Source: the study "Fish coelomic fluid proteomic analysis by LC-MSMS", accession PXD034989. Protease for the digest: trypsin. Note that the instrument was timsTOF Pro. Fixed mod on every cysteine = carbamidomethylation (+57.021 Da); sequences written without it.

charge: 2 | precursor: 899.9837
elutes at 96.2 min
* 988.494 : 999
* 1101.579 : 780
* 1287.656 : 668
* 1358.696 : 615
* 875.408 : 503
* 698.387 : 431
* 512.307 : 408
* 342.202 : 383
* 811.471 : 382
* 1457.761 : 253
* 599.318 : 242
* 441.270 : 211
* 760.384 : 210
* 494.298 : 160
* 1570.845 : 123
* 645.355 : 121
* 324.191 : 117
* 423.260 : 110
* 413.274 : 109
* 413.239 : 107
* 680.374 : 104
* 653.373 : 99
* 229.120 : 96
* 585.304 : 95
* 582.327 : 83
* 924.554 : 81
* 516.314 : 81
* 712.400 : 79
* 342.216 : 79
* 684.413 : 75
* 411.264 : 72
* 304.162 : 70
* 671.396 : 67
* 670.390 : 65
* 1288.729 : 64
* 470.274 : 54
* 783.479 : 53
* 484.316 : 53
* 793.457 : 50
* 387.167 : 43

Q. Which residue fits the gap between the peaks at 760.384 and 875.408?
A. Gap of 115.024 observed, consistent with residue mass 115.027 for aspartate (D).

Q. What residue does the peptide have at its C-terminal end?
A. Arginine (R).

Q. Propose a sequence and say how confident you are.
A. EVLVAWLIDDELVER [high, 99%]

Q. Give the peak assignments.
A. 229.120 (b_2); 304.162 (y_2); 324.191 (b_3-H2O); 342.202 (b_3); 413.274 (a_4); 423.260 (b_4-H2O); 441.270 (b_4); 470.274 (int LVAW); 484.316 (a_5); 494.298 (b_5-H2O); 512.307 (b_5); 516.314 (y_4); 645.355 (y_5); 670.390 (a_6); 680.374 (b_6-H2O); 698.387 (b_6); 760.384 (y_6); 783.479 (a_7); 793.457 (b_7-H2O); 811.471 (b_7); 875.408 (y_7); 924.554 (b_8); 988.494 (y_8); 1101.579 (y_9); 1287.656 (y_10); 1358.696 (y_11); 1457.761 (y_12); 1570.845 (y_13)

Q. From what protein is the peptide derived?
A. Ig-like domain-containing protein (A0A674EKQ8, Salmo trutta), residues 223 to 237.